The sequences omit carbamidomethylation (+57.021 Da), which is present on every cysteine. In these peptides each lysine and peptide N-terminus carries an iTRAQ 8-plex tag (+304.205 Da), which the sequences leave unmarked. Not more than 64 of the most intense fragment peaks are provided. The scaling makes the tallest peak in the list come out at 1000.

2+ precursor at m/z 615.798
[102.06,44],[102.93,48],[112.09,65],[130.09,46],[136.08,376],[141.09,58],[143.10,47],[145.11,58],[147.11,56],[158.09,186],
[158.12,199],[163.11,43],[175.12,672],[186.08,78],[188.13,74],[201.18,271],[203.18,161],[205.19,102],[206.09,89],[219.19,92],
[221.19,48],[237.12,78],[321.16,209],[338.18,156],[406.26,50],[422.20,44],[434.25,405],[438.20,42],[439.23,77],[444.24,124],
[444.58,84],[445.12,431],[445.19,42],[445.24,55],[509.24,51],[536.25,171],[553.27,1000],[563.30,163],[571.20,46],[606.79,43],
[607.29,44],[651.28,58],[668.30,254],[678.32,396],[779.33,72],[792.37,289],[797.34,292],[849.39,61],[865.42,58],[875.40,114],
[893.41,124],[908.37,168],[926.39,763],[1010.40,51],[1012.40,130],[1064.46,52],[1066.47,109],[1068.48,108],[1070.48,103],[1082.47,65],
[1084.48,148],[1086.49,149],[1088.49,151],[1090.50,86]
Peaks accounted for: 102.06 = Imm-E; 112.09 = Imm-R-NH3; 136.08 = Imm-Y; 158.09 = y(1)-NH3; 175.12 = y(1); 321.16 = y(2)-NH3; 338.18 = y(2); 406.26 = a(1); 422.20 = y(3)-NH3; 434.25 = b(1); 439.23 = y(3); 536.25 = y(4)-NH3; 553.27 = y(4); 563.30 = b(2); 606.79 = prec-H2O++; 607.29 = prec-NH3++; 651.28 = y(5)-NH3; 668.30 = y(5); 678.32 = b(3); 779.33 = y(6)-H2O; 792.37 = b(4); 797.34 = y(6); 865.42 = a(5); 875.40 = b(5)-H2O; 893.41 = b(5)
Candidates:
#1 EEDNTYR, probability 0.99
PTMs: only the fixed ones | Monoisotopic mass: 1229.5831 Da | Explained intensity: 54% | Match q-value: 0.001 | Protein: AP-1 complex subunit gamma (Ap1g1, A0A8I5Y697) | Observed mass: 1229.581 Da | Order taken from the database: none

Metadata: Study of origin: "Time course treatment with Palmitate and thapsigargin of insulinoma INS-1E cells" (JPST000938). Organism of origin: Rattus rattus. Proteolytic enzyme: trypsin. These are HCD spectra acquired on LTQ Orbitrap Velos.